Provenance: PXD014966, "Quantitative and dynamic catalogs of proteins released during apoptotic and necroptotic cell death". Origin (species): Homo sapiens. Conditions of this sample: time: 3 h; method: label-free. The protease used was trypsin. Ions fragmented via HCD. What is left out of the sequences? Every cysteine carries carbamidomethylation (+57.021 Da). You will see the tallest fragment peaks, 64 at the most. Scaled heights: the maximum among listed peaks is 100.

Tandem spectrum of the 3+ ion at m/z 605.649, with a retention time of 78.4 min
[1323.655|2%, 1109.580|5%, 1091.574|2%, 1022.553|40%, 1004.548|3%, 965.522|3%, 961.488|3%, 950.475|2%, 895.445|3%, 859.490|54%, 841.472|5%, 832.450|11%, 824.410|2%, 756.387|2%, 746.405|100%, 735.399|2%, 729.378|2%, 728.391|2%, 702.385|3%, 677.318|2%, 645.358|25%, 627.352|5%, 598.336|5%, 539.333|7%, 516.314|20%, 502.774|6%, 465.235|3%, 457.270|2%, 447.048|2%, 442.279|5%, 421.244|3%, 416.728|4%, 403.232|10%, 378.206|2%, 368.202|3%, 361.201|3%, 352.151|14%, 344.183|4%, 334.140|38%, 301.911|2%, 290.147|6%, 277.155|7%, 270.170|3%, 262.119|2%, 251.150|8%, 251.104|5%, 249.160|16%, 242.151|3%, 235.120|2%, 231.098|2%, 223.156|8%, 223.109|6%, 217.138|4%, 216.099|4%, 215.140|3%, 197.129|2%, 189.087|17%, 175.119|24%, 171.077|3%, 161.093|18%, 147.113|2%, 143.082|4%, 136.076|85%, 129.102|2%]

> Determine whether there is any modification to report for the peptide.
Modifications to report: none.

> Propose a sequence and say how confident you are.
{"HLQLSFQEPHFYLR": "very strong"}

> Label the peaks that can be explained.
136.076 -> immonium Y, 175.119 -> y1, 223.156 -> a2, 251.150 -> b2, 361.201 -> b3-H2O, 368.202 -> y5++, 416.728 -> y6++, 598.336 -> y4, 735.399 -> y5, 832.450 -> y6, 961.488 -> y7, 1323.655 -> y10
Probably co-isolated: TSYLTELIDR [z=2] - 189.087 -> b2, 290.147 -> y2, 352.151 -> b3, 403.232 -> y3, 465.235 -> b4, 516.314 -> y4, 645.358 -> y5, 746.405 -> y6, 859.490 -> y7, 1022.553 -> y8, 1109.580 -> y9